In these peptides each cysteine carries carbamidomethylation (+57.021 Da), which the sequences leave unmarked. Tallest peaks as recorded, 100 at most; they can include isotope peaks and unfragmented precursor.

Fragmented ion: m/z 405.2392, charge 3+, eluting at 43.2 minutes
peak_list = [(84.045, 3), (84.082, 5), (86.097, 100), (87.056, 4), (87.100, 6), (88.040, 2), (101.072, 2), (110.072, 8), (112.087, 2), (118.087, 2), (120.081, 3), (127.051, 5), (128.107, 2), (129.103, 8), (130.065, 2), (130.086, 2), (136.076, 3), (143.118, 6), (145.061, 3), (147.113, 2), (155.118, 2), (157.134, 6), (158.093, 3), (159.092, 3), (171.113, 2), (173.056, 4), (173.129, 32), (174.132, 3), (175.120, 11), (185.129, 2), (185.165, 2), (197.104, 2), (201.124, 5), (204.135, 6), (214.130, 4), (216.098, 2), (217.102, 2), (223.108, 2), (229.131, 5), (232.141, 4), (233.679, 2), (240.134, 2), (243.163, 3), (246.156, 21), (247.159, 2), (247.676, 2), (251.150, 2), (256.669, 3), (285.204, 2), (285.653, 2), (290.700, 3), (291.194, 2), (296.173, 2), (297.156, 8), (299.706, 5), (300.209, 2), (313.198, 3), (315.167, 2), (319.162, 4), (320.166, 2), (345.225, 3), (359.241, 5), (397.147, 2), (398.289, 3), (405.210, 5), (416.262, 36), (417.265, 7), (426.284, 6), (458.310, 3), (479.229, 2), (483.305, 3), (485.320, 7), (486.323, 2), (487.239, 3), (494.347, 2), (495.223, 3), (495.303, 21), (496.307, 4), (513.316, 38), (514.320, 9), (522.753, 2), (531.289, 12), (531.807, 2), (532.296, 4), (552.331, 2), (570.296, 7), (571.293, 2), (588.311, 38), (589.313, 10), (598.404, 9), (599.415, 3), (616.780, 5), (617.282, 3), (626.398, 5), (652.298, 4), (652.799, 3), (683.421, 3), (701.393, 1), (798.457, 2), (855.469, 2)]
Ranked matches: {"GRVLSIGDGIAR": "99%"}
Molecular formula: C51H92N18O16 | Calculated mass: 1212.6939 Da | Share of listed intensity explained: 73% | Bond coverage: 10 of 11 | Termini: one end was not made by the enzyme | Stretches of unproven order: G1-R2
Annotation: 175.120 is y1; 246.156 is y2; 359.241 is y3; 416.262 is y4; 531.289 is y5; 588.311 is y6; 701.393 is y7; 214.130 is b2; 313.198 is b3; 426.284 is b4; 513.316 is b5; 626.398 is b6; 683.421 is b7; 855.469 is b9; 158.093 is y1-NH3; 229.131 is y2-NH3; 570.296 is y6-H2O; 285.653 is y6-H2O++; 197.104 is b2-NH3; 296.173 is b3-NH3; 495.303 is b5-H2O; 285.204 is a3; 398.289 is a4; 485.320 is a5; 598.404 is a6; 143.118 is internal-IG-CO; 145.061 is internal-GD-CO; 157.134 is internal-IA-CO; 171.113 is internal-IG; 173.056 is internal-GD; 173.129 is internal-LS-CO; 185.129 is internal-IA; 201.124 is internal-LS; 86.097 is imm. L/I; 88.040 is imm. D; 112.087 is imm. R-NH3; 87.100 is imm. L/I 13C; 174.132 is internal-LS-CO 13C; 247.159 is y2 13C; 417.265 is y4 13C; 486.323 is a5 13C; 496.307 is b5-H2O 13C; 514.320 is b5 13C; 532.296 is y5 13C; 589.313 is y6 13C

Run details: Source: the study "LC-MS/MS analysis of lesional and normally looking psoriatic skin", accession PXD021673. Sample from Homo sapiens. Sample conditions: material: healthy skin; clinical group: healthy volunteer. The enzyme used for digestion was trypsin. Acquisition details: instrument Q Exactive, fragmentation HCD.